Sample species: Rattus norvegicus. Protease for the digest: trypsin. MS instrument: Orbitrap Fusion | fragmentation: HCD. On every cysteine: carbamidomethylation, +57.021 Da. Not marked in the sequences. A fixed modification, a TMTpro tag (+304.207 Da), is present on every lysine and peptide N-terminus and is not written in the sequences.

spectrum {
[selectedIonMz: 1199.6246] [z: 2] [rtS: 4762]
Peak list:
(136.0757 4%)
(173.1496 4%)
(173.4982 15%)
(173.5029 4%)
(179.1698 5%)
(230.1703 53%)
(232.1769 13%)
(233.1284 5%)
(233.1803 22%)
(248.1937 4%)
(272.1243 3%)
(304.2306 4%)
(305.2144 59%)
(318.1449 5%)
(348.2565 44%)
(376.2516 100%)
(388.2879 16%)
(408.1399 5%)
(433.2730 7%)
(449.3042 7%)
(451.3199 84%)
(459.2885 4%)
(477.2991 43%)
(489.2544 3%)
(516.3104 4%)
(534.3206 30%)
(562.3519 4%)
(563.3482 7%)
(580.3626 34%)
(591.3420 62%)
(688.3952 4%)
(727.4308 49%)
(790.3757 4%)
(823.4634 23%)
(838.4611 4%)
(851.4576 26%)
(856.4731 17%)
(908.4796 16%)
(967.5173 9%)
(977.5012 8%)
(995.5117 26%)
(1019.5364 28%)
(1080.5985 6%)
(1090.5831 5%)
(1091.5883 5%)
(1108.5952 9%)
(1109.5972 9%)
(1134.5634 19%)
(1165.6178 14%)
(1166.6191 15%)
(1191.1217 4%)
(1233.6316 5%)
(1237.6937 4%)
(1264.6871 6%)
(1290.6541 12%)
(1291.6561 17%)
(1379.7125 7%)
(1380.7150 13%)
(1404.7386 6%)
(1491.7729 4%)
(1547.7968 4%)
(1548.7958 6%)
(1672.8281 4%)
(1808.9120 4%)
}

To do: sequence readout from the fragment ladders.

Precursor m/z 1199.6246, charge 2+, neutral mass 2397.235 Da.

Beginning at water plus a proton (19.018), read the y ions from the C-terminus:
y1 451.3199: +432.3021 = K(+304.21)
y2 580.3626: +129.0427 = E
y3 727.4308: +147.0682 = F
y4 856.4731: +129.0423 = E
y5 1019.5364: +163.0633 = Y
y6 1134.5634: +115.0270 = D
y7 1233.6316: +99.0682 = V
y8 1290.6541: +57.0225 = G
y ion 1547.7968: +257.1427 = a gap that fits R + T (order open)
Last y ion to whole peptide (MH+): 850.45 = residues left unassigned

b ions in order from the N-terminus, measured from a proton (1.007):
b1 376.2516: +375.2443 = A with the terminal +304.21
b2 477.2991: +101.0475 = T
b3 534.3206: +57.0215 = G
b4 591.3420: +57.0214 = G
b5 688.3952: +97.0532 = P
b6 851.4576: +163.0624 = Y
b7 908.4796: +57.0220 = G
b8 995.5117: +87.0321 = S
b9 1108.5952: +113.0835 = L/I
b10 1165.6178: +57.0226 = G
b11 1264.6871: +99.0693 = V
b12 1379.7125: +115.0254 = D

The sequence assigned to this spectrum is ATGGPYGSLGVDYEFEK, and its computed mass is 2397.235 Da. The steps do not tell L from I, so the letters chosen there are not shown by the ladders.

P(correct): 99%
What each peak is:
imm Y 136.0757
int GVD 272.1243
cleaved tag 305.2144
int GPY 318.1449
a1 348.2565
b1 376.2516
int DYE 408.1399
a2 449.3042
y1 451.3199
b2-18 459.2885
b2 477.2991
b3-18 516.3104
b3 534.3206
y2-18 562.3519
a4 563.3482
y2 580.3626
b4 591.3420
b5 688.3952
y3 727.4308
a6 823.4634
y4-18 838.4611
b6 851.4576
y4 856.4731
b7 908.4796
a8 967.5173
b8-18 977.5012
b8 995.5117
y5 1019.5364
a9 1080.5985
b9-18 1090.5831
b9-18 iso1 1091.5883
b9 1108.5952
b9 iso1 1109.5972
y6 1134.5634
b10 1165.6178
b10 iso1 1166.6191
prec-17(2+) 1191.1217
y7 1233.6316
b11 1264.6871
y8 1290.6541
y8 iso1 1291.6561
b12 1379.7125
y11 1547.7968
y11 iso1 1548.7958